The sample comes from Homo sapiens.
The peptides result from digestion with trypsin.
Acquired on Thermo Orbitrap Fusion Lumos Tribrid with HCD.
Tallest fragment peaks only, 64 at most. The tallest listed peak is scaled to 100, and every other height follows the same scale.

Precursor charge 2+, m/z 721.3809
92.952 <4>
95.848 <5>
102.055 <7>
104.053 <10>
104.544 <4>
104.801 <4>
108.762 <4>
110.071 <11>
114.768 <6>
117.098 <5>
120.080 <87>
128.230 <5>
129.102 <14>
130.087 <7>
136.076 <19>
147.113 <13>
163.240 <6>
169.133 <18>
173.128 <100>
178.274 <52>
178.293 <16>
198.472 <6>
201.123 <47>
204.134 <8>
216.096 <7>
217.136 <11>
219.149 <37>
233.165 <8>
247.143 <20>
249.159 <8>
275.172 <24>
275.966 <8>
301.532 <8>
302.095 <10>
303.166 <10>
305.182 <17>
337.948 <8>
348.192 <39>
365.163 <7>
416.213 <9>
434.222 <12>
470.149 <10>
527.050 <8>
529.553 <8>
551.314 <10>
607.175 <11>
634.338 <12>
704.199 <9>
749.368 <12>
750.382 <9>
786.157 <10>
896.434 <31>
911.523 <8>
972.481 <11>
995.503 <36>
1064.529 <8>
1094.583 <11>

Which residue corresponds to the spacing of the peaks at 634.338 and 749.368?
The spacing comes out at 115.030. That corresponds to aspartate (D), residue mass 115.027.

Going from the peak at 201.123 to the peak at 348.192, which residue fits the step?
The step is 147.069; phenylalanine (F) has residue mass 147.068 and matches it.

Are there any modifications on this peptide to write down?
No, nothing to report.

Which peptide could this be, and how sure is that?
SIFVVFDSIESAK (99%)

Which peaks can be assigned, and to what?
y1 +K at 147.11 | y3 +SA at 305.18 | y4 +E at 434.22 | y6 +SI at 634.34 | y7 +D at 749.37 | y8 +F at 896.43 | y9 +V at 995.50 | y10 +V at 1094.58 | b2 +SI at 201.12 | b3 +F at 348.19 | y1-H2O at 129.10 | y1-NH3 at 130.09 | y4-H2O at 416.21 | a2 at 173.13 | int(FV-CO) at 219.15 | int(FV) at 247.14 | Imm-E at 102.06 | Imm-F at 120.08

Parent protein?
Lupus La protein (SSB, P05455), residues 153 to 165.

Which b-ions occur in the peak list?
b2 and b3.

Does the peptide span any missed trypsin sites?
No, none.

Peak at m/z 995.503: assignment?
m/z 995.503 is assigned as y9, that is, the last 9 residues (VFDSIESAK), charge 1+.